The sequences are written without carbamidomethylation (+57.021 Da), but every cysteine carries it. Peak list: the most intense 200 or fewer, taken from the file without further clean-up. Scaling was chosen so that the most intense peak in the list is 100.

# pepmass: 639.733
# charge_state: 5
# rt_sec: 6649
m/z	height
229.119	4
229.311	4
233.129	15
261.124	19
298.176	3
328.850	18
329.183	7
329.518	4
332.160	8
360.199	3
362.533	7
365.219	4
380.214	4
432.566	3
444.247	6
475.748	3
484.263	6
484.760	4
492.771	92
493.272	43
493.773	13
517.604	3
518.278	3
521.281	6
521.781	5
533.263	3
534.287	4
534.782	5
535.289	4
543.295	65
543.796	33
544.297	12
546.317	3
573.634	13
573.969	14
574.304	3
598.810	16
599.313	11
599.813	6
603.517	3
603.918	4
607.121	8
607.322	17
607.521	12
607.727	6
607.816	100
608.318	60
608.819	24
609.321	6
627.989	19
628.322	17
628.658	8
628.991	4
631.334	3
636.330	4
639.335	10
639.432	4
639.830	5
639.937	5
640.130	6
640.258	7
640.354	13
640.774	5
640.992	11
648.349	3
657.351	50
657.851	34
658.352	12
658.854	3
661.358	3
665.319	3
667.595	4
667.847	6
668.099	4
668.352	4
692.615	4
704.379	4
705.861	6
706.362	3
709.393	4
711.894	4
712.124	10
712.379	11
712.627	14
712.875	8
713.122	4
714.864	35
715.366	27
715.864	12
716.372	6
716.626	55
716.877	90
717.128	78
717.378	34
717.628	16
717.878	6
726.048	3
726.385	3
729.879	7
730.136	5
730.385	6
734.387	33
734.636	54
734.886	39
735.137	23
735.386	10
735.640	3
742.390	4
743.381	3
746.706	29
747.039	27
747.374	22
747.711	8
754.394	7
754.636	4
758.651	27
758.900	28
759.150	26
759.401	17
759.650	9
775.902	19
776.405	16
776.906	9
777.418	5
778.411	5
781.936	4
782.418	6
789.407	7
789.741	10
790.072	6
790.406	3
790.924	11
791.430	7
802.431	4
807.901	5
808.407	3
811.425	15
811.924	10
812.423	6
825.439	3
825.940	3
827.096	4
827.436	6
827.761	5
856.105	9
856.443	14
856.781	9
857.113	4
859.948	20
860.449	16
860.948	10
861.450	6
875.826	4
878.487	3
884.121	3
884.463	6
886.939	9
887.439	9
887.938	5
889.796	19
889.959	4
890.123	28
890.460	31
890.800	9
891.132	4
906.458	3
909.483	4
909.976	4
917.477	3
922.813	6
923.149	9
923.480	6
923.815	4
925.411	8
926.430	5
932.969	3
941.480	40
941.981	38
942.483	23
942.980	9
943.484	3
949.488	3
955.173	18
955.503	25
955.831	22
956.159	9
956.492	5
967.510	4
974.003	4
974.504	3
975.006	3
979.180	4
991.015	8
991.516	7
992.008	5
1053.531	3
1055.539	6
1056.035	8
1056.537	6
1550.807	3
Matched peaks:
m/z 360.199: y3+
m/z 380.214: y7++
m/z 444.247: y8++
m/z 492.771: y9++
m/z 328.850: y9+++
m/z 543.295: y10++
m/z 362.533: y10+++
m/z 607.816: y11++
m/z 657.351: y12++
m/z 714.864: y13++
m/z 807.901: y14++
m/z 886.939: y16++
m/z 746.706: y20+++
m/z 789.407: y21+++
m/z 827.096: y22+++
m/z 856.105: y23+++
m/z 889.796: y24+++
m/z 922.813: y25+++
m/z 955.173: y26+++
m/z 607.121: y28^5
m/z 261.124: b2+
m/z 332.160: b3+
m/z 711.894: b13++
m/z 790.924: b15++
m/z 941.480: b17++
m/z 627.989: b17+++
m/z 991.015: b18++
m/z 1055.539: b19++
m/z 742.390: y7-NH3+
m/z 967.510: y9-NH3+
m/z 484.263: y9-NH3++
m/z 534.287: y10-H2O++
m/z 534.782: y10-NH3++
m/z 598.810: y11-H2O++
m/z 648.349: y12-H2O++
m/z 705.861: y13-H2O++
m/z 782.418: b15-NH3++
m/z 932.969: b17-NH3++
m/z 233.129: a2+
m/z 636.330: p-NH3^5
m/z 229.119: internal VE
m/z 298.176: internal PVT
m/z 365.219: internal PAPV
m/z 329.183: y9+++ isotope
m/z 329.518: y9+++ 2nd isotope
m/z 493.272: y9++ isotope
m/z 493.773: y9++ 2nd isotope
m/z 535.289: y10-NH3++ isotope
m/z 543.796: y10++ isotope
m/z 544.297: y10++ 2nd isotope
m/z 599.313: y11-H2O++ isotope
m/z 599.813: y11-H2O++ 2nd isotope
m/z 607.322: y28^5 isotope
m/z 607.521: y28^5 2nd isotope
m/z 607.727: y28^5 3rd isotope
m/z 608.318: y11++ isotope
m/z 608.819: y11++ 2nd isotope
m/z 609.321: y11++ 3rd isotope
m/z 628.322: b17+++ isotope
m/z 628.658: b17+++ 2nd isotope
m/z 628.991: b17+++ 3rd isotope
m/z 657.851: y12++ isotope
m/z 658.352: y12++ 2nd isotope
m/z 658.854: y12++ 3rd isotope
m/z 706.362: y13-H2O++ isotope
m/z 715.366: y13++ isotope
m/z 715.864: y13++ 2nd isotope
m/z 716.372: y13++ 3rd isotope
m/z 747.039: y20+++ isotope
m/z 747.374: y20+++ 2nd isotope
m/z 747.711: y20+++ 3rd isotope
m/z 789.741: y21+++ isotope
m/z 790.072: y21+++ 2nd isotope
m/z 790.406: y21+++ 3rd isotope
m/z 791.430: b15++ isotope
m/z 808.407: y14++ isotope
m/z 827.436: y22+++ isotope
m/z 856.443: y23+++ isotope
m/z 856.781: y23+++ 2nd isotope
m/z 857.113: y23+++ 3rd isotope
m/z 887.439: y16++ isotope
m/z 887.938: y16++ 2nd isotope
m/z 890.123: y24+++ isotope
m/z 890.460: y24+++ 2nd isotope
m/z 890.800: y24+++ 3rd isotope
m/z 923.149: y25+++ isotope
m/z 923.480: y25+++ 2nd isotope
m/z 923.815: y25+++ 3rd isotope
m/z 941.981: b17++ isotope
m/z 942.483: b17++ 2nd isotope
m/z 942.980: b17++ 3rd isotope
m/z 955.503: y26+++ isotope
m/z 955.831: y26+++ 2nd isotope
m/z 956.159: y26+++ 3rd isotope
m/z 991.516: b18++ isotope
m/z 1056.035: b19++ isotope
m/z 1056.537: b19++ 2nd isotope
Assignment: YPAPVTSLKPRPDGTWDVETPQGSVRANR
Reliability: 0.99
Mods: none | Chemical formula: C140H220N42O44 | Calculated mass: 3193.6269 Da | Bonds covered: 19 of 28 | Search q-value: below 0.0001 | Source protein: Dimethylglycine dehydrogenase, mitochondrial (Dmgdh, Q9DBT9) | Location: 208-236

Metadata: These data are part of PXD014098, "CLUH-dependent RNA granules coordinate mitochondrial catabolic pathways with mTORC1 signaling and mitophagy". Organism of origin: Mus musculus. Proteins extracted in 4% SDS, acetone precipitated, reduced/alkylated, LysC/trypsin digested, SDB-RPS StageTip desalted; Easy nLC 1000 with 50 cm C18 column, 240 min gradient, Q Exactive Plus DDA top10 HCD; MaxQuant LFQ. Sample details: material: primary hepatocytes; genotype: liver-specific Cluh knockout. Enzyme used for proteolysis: trypsin. Peptide fragmentation: HCD.